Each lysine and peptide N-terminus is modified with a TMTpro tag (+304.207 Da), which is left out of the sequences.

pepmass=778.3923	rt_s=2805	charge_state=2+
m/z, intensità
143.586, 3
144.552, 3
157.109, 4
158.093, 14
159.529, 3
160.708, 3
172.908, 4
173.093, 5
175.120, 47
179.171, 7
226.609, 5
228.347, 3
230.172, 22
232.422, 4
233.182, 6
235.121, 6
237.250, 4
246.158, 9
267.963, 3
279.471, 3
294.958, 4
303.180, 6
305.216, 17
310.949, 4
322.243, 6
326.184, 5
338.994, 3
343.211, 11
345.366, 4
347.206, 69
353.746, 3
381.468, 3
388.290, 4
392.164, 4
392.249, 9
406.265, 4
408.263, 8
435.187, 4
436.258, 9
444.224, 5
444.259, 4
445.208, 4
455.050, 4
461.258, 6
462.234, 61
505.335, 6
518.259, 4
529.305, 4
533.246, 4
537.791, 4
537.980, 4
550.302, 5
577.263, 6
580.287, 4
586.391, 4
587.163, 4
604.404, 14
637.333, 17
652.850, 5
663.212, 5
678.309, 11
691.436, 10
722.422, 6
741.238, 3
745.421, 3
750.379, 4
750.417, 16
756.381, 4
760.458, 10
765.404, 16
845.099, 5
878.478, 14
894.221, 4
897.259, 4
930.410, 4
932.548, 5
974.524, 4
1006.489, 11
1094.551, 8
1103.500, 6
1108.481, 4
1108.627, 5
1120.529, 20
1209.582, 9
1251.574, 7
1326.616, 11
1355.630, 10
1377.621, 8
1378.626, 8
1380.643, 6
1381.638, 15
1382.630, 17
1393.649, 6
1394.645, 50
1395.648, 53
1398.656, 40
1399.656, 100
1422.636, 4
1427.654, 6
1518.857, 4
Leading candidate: MNSLQTDDTAR (99%)
PTMs: only the fixed ones
Elemental formula: C56[13C]7H107N17[15N]2O24S
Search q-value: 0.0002
Precursor neutral mass: 1554.770 Da
Annotation: y1 = 175.120, y2 = 246.158, y3 = 347.206, y4 = 462.234, y5 = 577.263, y6 = 678.309, y9 = 1006.489, y10 = 1120.529, b1 = 436.258, b2 = 550.302, b3 = 637.333, b4 = 750.417, b5 = 878.478, b7 = 1094.551, b8 = 1209.582, y1-18 = 157.109, y1-17 = 158.093, y4-18 = 444.224, y4-17 = 445.208, y10-17 = 1103.500, a1 = 408.263, a4 = 722.422, tag ion = 305.216

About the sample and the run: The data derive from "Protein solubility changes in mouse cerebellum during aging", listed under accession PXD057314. Species: Mus musculus. Sample details: run type: fraction series; material: cerebellum; fraction: 54. The peptides result from digestion with trypsin. Acquired on Orbitrap Exploris 480 with HCD.